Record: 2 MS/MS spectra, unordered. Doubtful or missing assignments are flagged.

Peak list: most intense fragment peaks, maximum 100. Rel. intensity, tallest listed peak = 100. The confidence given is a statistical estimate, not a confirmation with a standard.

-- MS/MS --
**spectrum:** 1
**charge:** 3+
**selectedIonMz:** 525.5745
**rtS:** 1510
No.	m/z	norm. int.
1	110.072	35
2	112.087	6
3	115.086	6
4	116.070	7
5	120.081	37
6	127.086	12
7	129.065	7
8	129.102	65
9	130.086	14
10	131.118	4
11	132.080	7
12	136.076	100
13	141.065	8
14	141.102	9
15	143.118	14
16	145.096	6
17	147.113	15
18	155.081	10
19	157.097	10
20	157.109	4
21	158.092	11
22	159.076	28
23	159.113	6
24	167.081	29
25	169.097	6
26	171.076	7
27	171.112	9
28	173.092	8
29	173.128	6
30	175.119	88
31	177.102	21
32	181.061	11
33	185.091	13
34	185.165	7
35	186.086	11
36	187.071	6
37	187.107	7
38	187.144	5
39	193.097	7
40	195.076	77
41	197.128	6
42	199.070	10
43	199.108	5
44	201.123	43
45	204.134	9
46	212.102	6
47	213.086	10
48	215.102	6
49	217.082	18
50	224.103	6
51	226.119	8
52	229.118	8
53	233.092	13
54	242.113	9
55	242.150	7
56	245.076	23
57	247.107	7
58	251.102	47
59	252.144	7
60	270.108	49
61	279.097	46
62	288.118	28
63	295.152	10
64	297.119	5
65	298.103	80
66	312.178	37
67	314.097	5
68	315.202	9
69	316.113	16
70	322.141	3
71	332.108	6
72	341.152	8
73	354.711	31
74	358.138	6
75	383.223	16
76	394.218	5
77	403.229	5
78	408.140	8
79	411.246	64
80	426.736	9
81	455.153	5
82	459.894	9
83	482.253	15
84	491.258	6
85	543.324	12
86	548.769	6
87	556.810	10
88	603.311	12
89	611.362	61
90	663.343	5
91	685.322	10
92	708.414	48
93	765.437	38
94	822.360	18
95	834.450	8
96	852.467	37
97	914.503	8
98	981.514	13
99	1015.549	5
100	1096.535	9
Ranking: {"(+57.02)-EEYDESGPSIVHR": 0.70, "E(+57.02)EYDESGPSIVHR": 0.10, "EE(+57.02)YDESGPSIVHR": 0.05}
Fragment matches (top candidate):
175.119  y_1
312.178  y_2
411.246  y_3
611.362  y_5
708.414  y_6
354.711  y_6++
765.437  y_7
383.223  y_7++
852.467  y_8
426.736  y_8++
981.514  y_9
491.258  y_9++
1096.535  y_10
548.769  y_10++
187.071  b_1
316.113  b_2
157.109  y_1-H2O
158.092  y_1-NH3
295.152  y_2-NH3
394.218  y_3-NH3
834.450  y_8-H2O
482.253  y_9-H2O++
298.103  b_2-H2O
159.076  a_1
288.118  a_2
127.086  internal-GP-CO
155.081  internal-GP
157.097  internal-PS-CO
167.081  internal-PS-H2O
173.128  internal-SI-CO
185.091  internal-PS
199.070  internal-ES-H2O
201.123  internal-SI
217.082  internal-ES
224.103  internal-SGP-H2O
242.113  internal-SGP
245.076  internal-DE
251.102  internal-YD-CO
279.097  internal-YD
314.097  internal-DES-H2O
332.108  internal-DES
408.140  internal-EYD
110.072  imm H
112.087  imm R-NH3
136.076  imm Y

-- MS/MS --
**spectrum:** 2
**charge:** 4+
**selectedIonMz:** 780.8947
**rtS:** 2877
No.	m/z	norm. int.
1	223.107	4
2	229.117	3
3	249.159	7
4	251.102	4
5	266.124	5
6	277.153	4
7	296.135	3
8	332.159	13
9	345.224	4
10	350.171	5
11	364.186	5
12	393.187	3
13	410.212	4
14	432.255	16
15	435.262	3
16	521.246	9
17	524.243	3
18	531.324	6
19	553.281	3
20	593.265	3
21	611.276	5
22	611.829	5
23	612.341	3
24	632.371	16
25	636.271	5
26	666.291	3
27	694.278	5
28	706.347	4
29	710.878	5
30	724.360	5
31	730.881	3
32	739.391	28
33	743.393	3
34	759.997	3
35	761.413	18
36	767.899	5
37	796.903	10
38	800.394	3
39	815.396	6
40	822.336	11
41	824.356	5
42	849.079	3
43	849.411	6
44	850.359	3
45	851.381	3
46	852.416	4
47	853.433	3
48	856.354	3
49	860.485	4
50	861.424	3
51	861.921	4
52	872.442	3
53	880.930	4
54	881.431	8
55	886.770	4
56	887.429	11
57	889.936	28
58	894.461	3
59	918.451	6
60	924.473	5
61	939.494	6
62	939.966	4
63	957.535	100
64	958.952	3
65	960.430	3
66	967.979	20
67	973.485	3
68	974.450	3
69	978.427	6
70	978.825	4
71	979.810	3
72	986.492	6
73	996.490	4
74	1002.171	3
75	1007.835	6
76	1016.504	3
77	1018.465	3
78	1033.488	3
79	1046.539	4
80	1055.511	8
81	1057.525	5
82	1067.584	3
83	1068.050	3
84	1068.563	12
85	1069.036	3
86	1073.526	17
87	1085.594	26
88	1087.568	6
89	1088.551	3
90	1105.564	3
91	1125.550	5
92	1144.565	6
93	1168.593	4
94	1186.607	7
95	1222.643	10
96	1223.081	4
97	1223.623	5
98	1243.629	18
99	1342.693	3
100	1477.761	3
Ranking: {"VSYILTH(+57.02)DSIGVGEDGPTHQPVETVSGLR": 0.80}
Fragment matches:
345.224  y_3
432.255  y_4
531.324  y_5
632.371  y_6
761.413  y_7
860.485  y_8
957.535  y_9
1085.594  y_10
1222.643  y_11
611.829  y_11++
710.878  y_13++
1477.761  y_14
739.391  y_14++
796.903  y_15++
861.424  y_16++
889.936  y_17++
967.979  y_19++
1125.550  y_22++
815.396  y_23+++
849.079  y_24+++
886.770  y_25+++
924.473  y_26+++
978.825  y_27+++
1007.835  y_28+++
350.171  b_3
986.492  b_8
1073.526  b_9
1186.607  b_10
1243.629  b_11
1342.693  b_12
1067.584  y_10-H2O
1068.563  y_10-NH3
730.881  y_14-NH3++
852.416  y_16-H2O++
880.930  y_17-H2O++
332.159  b_3-H2O
1055.511  b_9-H2O
1168.593  b_10-H2O
223.107  internal-SY-CO
229.117  internal-VE
249.159  internal-YI-CO
251.102  internal-SY
266.124  internal-HQ
277.153  internal-YI
296.135  internal-TH(+57.02)
364.186  internal-SYI
393.187  internal-GPTH
524.243  internal-LTH(+57.02)D
849.411  y_24+++ M+1
861.921  y_16++ M+1
881.431  y_17-H2O++ M+1

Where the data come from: Source species: Phaeodactylum tricornutum. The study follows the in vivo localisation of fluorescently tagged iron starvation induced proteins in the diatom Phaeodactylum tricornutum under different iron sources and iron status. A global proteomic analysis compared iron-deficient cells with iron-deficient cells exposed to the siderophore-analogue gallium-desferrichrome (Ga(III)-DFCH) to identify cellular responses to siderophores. The proteins underwent trypsin digestion. For these measurements the instrument was Q Exactive Plus.